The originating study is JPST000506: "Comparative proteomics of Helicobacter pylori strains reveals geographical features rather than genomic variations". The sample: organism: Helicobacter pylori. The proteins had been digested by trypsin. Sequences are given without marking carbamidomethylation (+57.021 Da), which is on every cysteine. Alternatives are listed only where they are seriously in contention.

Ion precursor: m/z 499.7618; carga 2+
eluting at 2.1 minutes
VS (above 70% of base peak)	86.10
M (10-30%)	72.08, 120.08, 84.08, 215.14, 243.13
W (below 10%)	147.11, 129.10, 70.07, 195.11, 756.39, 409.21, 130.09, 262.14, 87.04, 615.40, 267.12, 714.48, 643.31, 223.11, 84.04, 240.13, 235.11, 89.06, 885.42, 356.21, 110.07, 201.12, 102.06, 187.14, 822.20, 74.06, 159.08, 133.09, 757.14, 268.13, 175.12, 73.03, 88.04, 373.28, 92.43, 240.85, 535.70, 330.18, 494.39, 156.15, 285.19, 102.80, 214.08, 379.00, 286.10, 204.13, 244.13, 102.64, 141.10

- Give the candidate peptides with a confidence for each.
  IELSFFDK - confident

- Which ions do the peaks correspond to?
  - E-H2O immonium, 84.04
- K-NH3 immonium, 84.08
- L/I immonium, 86.10
- D immonium, 88.04
- E immonium, 102.06
- F immonium, 120.08
- y1-H2O, 129.10
- y1-NH3, 130.09
- y1, 147.11
- internal LS, 201.12
- a2, 215.14
- internal SF, 235.11
- b2, 243.13
- y2-H2O, 244.13
- y2, 262.14
- b3, 356.21
- y3, 409.21
- y5, 643.31
- y6, 756.39

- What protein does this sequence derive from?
  Ribosomal RNA small subunit methyltransferase I (rsmI, A0ABD6QXF3, Helicobacter pylori), residues 79 to 86.

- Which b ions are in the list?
  b2 and b3.

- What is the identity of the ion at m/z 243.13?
  You are looking at b2 at m/z 243.13, which corresponds to the first 2 residues (IE), charge 1+.